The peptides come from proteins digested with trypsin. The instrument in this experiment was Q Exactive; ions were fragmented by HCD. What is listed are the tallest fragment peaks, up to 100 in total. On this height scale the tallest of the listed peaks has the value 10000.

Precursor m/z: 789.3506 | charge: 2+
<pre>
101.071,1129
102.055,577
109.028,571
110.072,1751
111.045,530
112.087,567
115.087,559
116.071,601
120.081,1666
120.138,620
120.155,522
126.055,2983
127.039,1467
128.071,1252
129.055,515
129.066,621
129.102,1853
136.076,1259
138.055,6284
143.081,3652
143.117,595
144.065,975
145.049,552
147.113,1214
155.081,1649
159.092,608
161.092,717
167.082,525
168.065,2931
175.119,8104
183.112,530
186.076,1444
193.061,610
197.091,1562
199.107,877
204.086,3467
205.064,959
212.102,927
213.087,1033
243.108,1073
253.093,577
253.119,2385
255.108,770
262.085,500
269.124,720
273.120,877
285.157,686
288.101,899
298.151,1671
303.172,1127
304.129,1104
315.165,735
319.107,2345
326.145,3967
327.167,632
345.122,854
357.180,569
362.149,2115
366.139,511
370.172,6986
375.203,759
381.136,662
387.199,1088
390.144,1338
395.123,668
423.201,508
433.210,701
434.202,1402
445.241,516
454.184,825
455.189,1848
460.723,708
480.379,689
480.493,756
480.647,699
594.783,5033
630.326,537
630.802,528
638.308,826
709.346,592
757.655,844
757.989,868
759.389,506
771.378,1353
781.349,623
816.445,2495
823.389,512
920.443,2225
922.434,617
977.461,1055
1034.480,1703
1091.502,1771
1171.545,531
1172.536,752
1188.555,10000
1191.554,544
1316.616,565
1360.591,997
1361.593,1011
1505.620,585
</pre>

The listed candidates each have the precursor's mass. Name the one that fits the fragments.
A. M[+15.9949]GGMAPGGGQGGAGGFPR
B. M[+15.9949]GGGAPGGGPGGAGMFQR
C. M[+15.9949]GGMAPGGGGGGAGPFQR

B, that is, M[+15.9949]GGGAPGGGPGGAGMFQR.

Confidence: 0.99
Fragment annotation: 101.071 imm(Q); 112.087 imm(R-NH3); 120.081 imm(F); 175.119 y1; 205.064 b2; 212.102 int PGG; 243.108 int GGGA; 255.108 b4-CH4SO; 262.085 b3; 269.124 int PGGG; 319.107 b4; 326.145 b5-CH4SO; 362.149 a5; 390.144 b5; 423.201 b6-CH4SO; 460.723 y9++; 594.783 y13++; 638.308 y5; 709.346 y6; 823.389 y8; 920.443 y9; 977.461 y10; 1034.480 y11; 1091.502 y12; 1188.555 y13; 1316.616 y15